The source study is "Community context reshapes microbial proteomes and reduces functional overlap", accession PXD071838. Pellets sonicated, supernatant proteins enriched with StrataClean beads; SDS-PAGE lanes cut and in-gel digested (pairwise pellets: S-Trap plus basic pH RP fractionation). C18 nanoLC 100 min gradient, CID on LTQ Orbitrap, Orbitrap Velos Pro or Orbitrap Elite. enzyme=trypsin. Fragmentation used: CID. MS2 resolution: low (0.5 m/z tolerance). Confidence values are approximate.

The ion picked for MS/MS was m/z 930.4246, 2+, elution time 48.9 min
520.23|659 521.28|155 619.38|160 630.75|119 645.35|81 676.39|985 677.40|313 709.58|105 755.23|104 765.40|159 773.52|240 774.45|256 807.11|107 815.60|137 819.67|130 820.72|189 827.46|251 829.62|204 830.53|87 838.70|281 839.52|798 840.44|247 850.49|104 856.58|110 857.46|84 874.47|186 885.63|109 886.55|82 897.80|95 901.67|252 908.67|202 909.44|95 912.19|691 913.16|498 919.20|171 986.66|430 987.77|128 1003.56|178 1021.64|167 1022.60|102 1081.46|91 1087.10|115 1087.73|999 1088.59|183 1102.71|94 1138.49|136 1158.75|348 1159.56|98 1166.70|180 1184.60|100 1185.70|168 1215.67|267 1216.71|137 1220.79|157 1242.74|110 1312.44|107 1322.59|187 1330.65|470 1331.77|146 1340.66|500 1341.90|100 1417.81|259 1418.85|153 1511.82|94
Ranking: {"AIEESN(+0.98)GATFYGVGNSSR": "firm"}
Error: +0.7 ppm
Explained intensity: 64%
Taxon: Butyrivibrio fibrisolvens
Residues whose order the peaks leave open: A1-I2, G14-N15, S16-R18
Labelled peaks:
- 520.23: y5
- 619.38: y6
- 676.39: y7
- 839.52: y8
- 986.66: y9
- 1087.73: y10
- 1158.75: y11
- 1215.67: y12
- 1330.65: y13
- 1417.81: y14
- 709.58: y14^2+
- 838.70: y16^2+
- 645.35: b6
- 773.52: b8
- 874.47: b9
- 1021.64: b10
- 1184.60: b11
- 1340.66: b13
- 1511.82: b15
- 856.58: b9-H2O
- 1003.56: b10-H2O
- 1166.70: b11-H2O
- 1322.59: b13-H2O
- 521.28: y5 iso1
- 677.40: y7 iso1
- 840.44: y8 iso1
- 987.77: y9 iso1
- 1022.60: b10 iso1
- 1088.59: y10 iso1
- 1159.56: y11 iso1
- 1216.71: y12 iso1
- 1331.77: y13 iso1
- 1418.85: y14 iso1